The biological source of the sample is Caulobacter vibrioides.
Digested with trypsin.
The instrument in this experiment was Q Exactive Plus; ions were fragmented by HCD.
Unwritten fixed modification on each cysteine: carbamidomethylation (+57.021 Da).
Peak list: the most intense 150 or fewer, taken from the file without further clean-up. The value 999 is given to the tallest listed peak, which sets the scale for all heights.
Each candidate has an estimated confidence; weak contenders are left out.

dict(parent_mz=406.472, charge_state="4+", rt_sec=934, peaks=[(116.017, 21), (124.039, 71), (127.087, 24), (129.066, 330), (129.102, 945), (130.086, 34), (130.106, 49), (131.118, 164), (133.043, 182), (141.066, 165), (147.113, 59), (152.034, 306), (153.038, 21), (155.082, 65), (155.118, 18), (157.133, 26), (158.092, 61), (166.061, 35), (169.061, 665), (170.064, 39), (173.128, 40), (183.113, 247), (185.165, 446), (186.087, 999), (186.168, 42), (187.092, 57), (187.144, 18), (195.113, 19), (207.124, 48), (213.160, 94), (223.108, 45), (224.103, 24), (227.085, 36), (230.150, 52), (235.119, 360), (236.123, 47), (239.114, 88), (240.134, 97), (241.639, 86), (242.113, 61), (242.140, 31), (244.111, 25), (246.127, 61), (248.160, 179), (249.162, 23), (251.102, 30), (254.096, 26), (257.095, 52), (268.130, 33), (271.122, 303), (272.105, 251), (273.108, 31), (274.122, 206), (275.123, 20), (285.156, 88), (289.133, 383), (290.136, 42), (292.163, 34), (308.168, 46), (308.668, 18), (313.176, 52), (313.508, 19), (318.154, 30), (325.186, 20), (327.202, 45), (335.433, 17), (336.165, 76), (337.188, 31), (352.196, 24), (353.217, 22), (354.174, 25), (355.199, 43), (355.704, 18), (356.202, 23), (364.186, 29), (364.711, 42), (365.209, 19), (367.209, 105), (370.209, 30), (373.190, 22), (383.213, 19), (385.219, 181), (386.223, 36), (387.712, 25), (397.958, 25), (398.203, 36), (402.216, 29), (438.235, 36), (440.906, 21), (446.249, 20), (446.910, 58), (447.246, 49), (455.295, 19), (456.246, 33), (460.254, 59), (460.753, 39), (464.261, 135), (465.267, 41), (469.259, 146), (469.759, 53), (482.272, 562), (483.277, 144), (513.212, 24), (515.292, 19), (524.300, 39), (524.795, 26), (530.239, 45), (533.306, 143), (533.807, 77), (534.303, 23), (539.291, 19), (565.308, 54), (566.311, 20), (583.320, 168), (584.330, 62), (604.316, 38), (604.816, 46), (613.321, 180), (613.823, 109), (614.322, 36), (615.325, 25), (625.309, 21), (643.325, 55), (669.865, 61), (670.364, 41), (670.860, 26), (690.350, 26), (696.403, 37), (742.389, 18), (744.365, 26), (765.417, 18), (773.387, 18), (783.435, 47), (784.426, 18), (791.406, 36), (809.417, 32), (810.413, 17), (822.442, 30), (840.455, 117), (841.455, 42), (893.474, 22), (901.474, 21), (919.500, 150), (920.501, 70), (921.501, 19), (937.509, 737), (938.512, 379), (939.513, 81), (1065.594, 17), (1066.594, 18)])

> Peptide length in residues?
Length: 15 residues.

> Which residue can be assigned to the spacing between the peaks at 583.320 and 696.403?
The gap comes to 113.083. The residue that fits is leucine or isoleucine (L/I), residue mass 113.084.

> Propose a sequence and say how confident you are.
GQVLCKPGSITPHTK, 0.99

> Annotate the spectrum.
m/z 147.11: y1
m/z 248.16: y2
m/z 385.22: y3
m/z 482.27: y4
m/z 241.64: y4++
m/z 583.32: y5
m/z 292.16: y5++
m/z 195.11: y5+++
m/z 696.40: y6
m/z 783.44: y7
m/z 937.51: y9
m/z 469.26: y9++
m/z 313.18: y9+++
m/z 533.31: y10++
m/z 613.32: y11++
m/z 669.87: y12++
m/z 446.91: y12+++
m/z 335.43: y12++++
m/z 186.09: b2
m/z 285.16: b3
m/z 129.10: y1-H2O
m/z 130.09: y1-NH3
m/z 230.15: y2-H2O
m/z 367.21: y3-H2O
m/z 464.26: y4-H2O
m/z 565.31: y5-H2O
m/z 919.50: y9-H2O
m/z 460.25: y9-H2O++
m/z 524.30: y10-H2O++
m/z 524.80: y10-NH3++
m/z 604.32: y11-H2O++
m/z 169.06: b2-NH3
m/z 268.13: b3-NH3
m/z 158.09: a2
m/z 402.22: precursor-NH3++++
m/z 127.09: internal-PG-CO
m/z 155.08: internal-PG
m/z 185.17: internal-VL-CO
m/z 207.12: internal-PH-CO
m/z 213.16: internal-VL
m/z 224.10: internal-PGS-H2O
m/z 235.12: internal-PH
m/z 239.11: internal-HT
m/z 242.11: internal-PGS
m/z 246.13: internal-LC-CO
m/z 274.12: internal-LC
m/z 289.13: internal-CK
m/z 318.15: internal-TPH-H2O
m/z 336.17: internal-TPH
m/z 355.20: internal-PGSI
m/z 370.21: internal-KPGS
m/z 373.19: internal-VLC
m/z 456.25: internal-PGSIT
m/z 133.04: imm C(cam)
m/z 130.11: y1-H2O 13C
m/z 170.06: b2-NH3 13C
m/z 186.17: internal-VL-CO 13C
m/z 187.09: b2 13C
m/z 236.12: internal-PH 13C
m/z 242.14: y4++ 13C
m/z 249.16: y2 13C
m/z 275.12: internal-LC 13C
m/z 290.14: internal-CK 13C
m/z 313.51: y9+++ 13C
m/z 356.20: internal-PGSI 13C
m/z 386.22: y3 13C
m/z 447.25: y12+++ 13C
m/z 460.75: y9-H2O++ 13C
m/z 465.27: y4-H2O 13C
m/z 469.76: y9++ 13C
m/z 483.28: y4 13C
m/z 533.81: y10++ 13C
m/z 566.31: y5-H2O 13C
m/z 604.82: y11-H2O++ 13C
m/z 613.82: y11++ 13C
m/z 614.32: y11++ 13C2
m/z 670.36: y12++ 13C
m/z 670.86: y12++ 13C2
m/z 920.50: y9-H2O 13C
m/z 921.50: y9-H2O 13C2
m/z 938.51: y9 13C
m/z 939.51: y9 13C2